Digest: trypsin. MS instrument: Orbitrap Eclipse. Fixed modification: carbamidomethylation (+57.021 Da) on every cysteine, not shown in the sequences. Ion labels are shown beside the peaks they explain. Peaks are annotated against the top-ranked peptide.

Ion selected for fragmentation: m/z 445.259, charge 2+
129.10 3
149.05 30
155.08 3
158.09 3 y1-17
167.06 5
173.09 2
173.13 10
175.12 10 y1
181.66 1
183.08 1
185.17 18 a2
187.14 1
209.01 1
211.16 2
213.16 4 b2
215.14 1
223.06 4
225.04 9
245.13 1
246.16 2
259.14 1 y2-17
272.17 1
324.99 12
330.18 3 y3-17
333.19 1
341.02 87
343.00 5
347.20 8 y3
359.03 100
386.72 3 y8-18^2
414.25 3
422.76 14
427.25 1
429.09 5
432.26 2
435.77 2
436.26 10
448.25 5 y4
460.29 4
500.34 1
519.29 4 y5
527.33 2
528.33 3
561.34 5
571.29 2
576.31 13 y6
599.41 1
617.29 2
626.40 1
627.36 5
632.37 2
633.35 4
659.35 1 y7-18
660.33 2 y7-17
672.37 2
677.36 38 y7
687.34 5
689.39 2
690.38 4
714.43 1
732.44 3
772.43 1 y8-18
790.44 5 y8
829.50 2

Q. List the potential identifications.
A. VLTGATATR (0.99)
Probable second peptide in the scan: RVTGIVSR, charge 2, m/z 444.28; its peaks: 414.25: b4; 527.33: b5; 626.40: b6; 632.37: y6